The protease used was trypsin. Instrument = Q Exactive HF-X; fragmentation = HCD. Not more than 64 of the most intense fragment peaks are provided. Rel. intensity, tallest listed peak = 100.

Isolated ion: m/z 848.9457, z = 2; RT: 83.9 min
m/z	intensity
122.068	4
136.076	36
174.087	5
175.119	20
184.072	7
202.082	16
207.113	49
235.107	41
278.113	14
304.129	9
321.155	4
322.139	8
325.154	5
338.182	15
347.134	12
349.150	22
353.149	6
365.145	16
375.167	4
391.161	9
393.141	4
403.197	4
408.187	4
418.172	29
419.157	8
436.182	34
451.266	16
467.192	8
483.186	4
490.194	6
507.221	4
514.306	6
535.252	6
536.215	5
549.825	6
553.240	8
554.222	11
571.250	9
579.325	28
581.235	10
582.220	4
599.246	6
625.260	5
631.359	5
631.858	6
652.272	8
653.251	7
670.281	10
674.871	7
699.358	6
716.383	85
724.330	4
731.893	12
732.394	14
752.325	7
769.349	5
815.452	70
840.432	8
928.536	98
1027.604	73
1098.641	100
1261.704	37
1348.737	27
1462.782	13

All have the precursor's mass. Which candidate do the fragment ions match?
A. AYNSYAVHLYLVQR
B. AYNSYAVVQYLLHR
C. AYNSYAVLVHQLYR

Option C.

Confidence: 99%
Interpreted peaks: immonium Y = 136.076, internal NS-CO = 174.087, y1 = 175.119, internal NS-H2O = 184.072, internal NS = 202.082, a2 = 207.113, b2 = 235.107, internal YN = 278.113, internal SYA-H2O = 304.129, a3 = 321.155, internal SYA = 322.139, y2 = 338.182, internal YNS-H2O = 347.134, b3 = 349.150, internal YNS = 365.145, a4 = 408.187, b4-H2O = 418.172, b4-NH3 = 419.157, b4 = 436.182, y3 = 451.266, y8 2+ = 514.306, y9 2+ = 549.825, a5 = 571.250, y4 = 579.325, b5-H2O = 581.235, b5-NH3 = 582.220, b5 = 599.246, y10 2+ = 631.359, y10 2+ isotope = 631.858, b6-H2O = 652.272, b6-NH3 = 653.251, b6 = 670.281, y11 2+ = 674.871, y5-NH3 = 699.358, y5 = 716.383, y12 2+ = 731.893, y12 2+ isotope = 732.394, b7-NH3 = 752.325, b7 = 769.349, y6 = 815.452, prec-NH3 2+ = 840.432, y7 = 928.536, y8 = 1027.604, y9 = 1098.641, y10 = 1261.704, y11 = 1348.737, y12 = 1462.782